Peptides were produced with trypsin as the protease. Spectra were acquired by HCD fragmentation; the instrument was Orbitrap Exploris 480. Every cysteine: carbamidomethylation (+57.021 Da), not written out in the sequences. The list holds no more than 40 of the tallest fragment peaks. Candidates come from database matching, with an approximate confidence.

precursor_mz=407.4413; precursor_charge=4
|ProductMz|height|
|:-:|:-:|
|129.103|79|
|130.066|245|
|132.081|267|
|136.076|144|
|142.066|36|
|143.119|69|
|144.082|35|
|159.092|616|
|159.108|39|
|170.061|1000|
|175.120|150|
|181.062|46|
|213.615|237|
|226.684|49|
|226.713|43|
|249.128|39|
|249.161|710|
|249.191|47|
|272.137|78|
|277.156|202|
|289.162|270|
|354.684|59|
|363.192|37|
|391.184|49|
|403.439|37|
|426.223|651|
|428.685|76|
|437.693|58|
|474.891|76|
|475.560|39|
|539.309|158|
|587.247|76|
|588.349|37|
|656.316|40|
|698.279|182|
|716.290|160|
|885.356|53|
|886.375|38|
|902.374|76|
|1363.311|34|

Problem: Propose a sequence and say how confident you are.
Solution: WEAERDDWLHNR
Chance of being right: 99%

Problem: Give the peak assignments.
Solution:
m/z 159.09: imm W
m/z 175.12: y1
m/z 213.62: y3++
m/z 272.14: y2-NH3
m/z 289.16: y2
m/z 354.68: y5-NH3++
m/z 363.19: y5++
m/z 426.22: y3
m/z 539.31: y4
m/z 656.32: y10++
m/z 902.37: b7

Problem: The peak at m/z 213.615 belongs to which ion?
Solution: The peak at m/z 213.615 is y3++: the last 3 residues (HNR), charge 2+.

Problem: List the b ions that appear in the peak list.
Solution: b7.

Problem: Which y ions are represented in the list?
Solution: y1, y2, y3, y4, y5 and y10.

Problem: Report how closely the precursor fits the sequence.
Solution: The calculated m/z is 407.4407, so the error is +1.6 ppm.